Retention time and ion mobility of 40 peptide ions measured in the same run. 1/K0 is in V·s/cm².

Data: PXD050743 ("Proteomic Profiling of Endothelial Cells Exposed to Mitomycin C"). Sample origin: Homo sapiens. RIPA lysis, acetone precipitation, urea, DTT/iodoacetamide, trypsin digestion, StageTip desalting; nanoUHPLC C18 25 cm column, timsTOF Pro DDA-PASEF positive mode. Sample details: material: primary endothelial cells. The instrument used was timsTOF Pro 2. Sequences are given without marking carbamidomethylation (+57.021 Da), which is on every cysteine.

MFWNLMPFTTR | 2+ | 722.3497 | 60.9 min | 0.998
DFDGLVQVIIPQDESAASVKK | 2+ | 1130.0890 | 53.0 min | 1.279
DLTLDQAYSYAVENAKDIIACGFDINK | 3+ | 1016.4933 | 62.8 min | 1.064
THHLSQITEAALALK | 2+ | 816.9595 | 29.1 min | 1.104
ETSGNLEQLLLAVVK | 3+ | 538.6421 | 62.0 min | 0.833
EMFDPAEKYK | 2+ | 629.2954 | 18.8 min | 0.971
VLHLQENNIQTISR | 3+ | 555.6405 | 23.5 min | 0.812
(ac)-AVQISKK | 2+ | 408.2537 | 10.4 min | 0.764
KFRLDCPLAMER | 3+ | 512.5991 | 28.5 min | 0.783
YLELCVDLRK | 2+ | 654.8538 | 33.9 min | 0.985
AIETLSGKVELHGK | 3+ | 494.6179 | 17.7 min | 0.782
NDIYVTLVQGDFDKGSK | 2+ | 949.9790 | 39.9 min | 1.211
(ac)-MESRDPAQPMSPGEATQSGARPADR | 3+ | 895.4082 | 18.4 min | 0.997
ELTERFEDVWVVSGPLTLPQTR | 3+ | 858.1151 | 57.0 min | 1.131
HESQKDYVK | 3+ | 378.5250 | 5.1 min | 0.744
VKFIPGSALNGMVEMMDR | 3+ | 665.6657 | 54.0 min | 0.872
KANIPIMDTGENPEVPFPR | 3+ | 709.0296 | 43.3 min | 0.916
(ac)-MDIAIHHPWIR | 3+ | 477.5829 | 43.0 min | 0.798
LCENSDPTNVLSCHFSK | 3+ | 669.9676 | 28.3 min | 0.919
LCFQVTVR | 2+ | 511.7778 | 31.7 min | 0.855
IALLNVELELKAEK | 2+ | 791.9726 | 48.4 min | 1.131
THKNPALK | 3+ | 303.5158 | 0.5 min | 0.664
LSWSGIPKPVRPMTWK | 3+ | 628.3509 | 40.2 min | 0.922
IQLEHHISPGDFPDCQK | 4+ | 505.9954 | 23.3 min | 0.846
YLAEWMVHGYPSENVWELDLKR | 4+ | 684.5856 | 53.5 min | 0.957
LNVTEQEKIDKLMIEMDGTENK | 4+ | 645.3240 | 39.5 min | 0.931
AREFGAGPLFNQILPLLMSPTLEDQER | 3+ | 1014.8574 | 62.8 min | 1.075
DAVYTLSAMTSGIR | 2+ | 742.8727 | 45.6 min | 1.067
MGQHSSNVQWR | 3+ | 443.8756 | 9.9 min | 0.749
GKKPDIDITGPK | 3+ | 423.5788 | 12.4 min | 0.750
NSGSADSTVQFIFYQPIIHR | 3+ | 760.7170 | 52.8 min | 0.969
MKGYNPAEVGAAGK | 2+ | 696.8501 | 12.7 min | 0.982
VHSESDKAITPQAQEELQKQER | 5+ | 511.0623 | 12.5 min | 0.872
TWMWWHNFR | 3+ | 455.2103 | 46.8 min | 0.770
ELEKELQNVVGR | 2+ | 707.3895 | 26.6 min | 1.018
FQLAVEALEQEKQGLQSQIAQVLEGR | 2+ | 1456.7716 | 61.0 min | 1.504
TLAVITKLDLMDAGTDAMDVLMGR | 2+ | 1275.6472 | 62.3 min | 1.396
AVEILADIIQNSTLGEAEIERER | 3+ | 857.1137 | 59.6 min | 1.077
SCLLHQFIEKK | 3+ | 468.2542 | 22.1 min | 0.747
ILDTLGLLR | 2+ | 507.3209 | 48.5 min | 0.878